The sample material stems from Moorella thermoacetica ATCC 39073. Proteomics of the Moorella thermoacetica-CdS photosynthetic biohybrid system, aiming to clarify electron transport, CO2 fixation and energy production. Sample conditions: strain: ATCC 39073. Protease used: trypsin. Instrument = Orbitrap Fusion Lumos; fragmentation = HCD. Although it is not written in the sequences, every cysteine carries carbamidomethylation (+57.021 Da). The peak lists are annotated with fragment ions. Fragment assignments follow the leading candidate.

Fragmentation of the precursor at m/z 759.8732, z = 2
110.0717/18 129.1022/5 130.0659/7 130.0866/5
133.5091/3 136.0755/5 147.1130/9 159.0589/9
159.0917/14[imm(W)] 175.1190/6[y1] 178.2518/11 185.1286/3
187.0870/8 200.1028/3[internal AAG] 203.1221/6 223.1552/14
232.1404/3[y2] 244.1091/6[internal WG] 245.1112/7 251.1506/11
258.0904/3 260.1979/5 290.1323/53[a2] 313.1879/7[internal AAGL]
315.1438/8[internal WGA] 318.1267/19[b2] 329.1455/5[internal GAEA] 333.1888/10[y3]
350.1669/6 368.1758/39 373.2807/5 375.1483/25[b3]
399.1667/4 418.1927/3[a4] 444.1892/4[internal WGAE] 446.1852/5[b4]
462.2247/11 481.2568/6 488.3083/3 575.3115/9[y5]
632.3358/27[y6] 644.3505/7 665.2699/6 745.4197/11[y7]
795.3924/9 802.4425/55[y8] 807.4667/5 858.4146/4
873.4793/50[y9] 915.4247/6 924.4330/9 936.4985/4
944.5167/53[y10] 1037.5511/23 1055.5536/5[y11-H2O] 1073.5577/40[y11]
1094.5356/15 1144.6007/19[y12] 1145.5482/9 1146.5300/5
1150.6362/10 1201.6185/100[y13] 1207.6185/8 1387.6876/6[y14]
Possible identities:
1) MWGAEAAGLGLETGR, probability 99%
Monoisotopic mass: 1517.7297 Da
Precursor error: +1.4 ppm
Matched intensity: 63%
Cleavages seen: 13 of 14
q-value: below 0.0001
Observed mass: 1517.732 Da
Further peaks fit a co-eluting peptide: MVHITEFTADLIK, charge 2, m/z 759.41; its peaks: y1 147.1130, y2 260.1979, b3 368.1758, y3 373.2807, b4 481.2568, y4 488.3083, b7 858.4146, y8 936.4985, y9 1037.5511, y10 1150.6362